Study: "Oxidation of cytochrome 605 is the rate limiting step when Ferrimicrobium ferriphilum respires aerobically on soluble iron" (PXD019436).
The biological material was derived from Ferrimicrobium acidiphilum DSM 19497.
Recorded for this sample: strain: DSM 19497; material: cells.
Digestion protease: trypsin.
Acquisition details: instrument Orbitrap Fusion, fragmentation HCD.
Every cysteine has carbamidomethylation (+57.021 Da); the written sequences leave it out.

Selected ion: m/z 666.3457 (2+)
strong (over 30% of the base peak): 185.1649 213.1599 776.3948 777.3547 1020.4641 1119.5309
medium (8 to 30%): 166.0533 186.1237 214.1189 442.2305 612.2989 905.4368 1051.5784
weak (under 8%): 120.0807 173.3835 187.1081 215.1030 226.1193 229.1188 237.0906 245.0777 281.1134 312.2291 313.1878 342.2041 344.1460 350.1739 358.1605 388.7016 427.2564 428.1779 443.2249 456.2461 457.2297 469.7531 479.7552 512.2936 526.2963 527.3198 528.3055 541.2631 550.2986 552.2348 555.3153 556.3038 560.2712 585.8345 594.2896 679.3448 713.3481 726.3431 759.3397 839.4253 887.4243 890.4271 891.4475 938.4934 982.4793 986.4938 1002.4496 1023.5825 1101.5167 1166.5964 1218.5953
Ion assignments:
- 281.11: y2
- 550.30: y4
- 679.34: y5
- 776.39: y6
- 388.70: y6++
- 905.44: y7
- 1020.46: y8
- 1119.53: y9
- 560.27: y9++
- 1218.60: y10
- 213.16: b2
- 312.23: b3
- 427.26: b4
- 556.30: b5
- 938.49: b8
- 469.75: b8++
- 1051.58: b9
- 526.30: b9++
- 887.42: y7-H2O
- 1002.45: y8-H2O
- 1101.52: y9-H2O
- 185.16: a2
- 528.31: a5
- 1023.58: a9
- 187.11: internal-VD-CO
- 215.10: internal-VD
- 245.08: internal-DE
- 344.15: internal-VDE
- 120.08: F immonium
Ranking:
1. LVVDEPERLFD (99%)
Elemental formula: C60H94N14O20 | Calculated monoisotopic mass: 1330.6769 Da | Intensity explained: 68% | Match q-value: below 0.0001 | Protein: NAD-specific glutamate dehydrogenase (gdhB, A0A0D8FYP6) | Protein positions: 1387-1397 | Species: Ferrimicrobium acidiphilum | Precursor neutral mass: 1330.677 Da | Peptide ends: one end was not made by the enzyme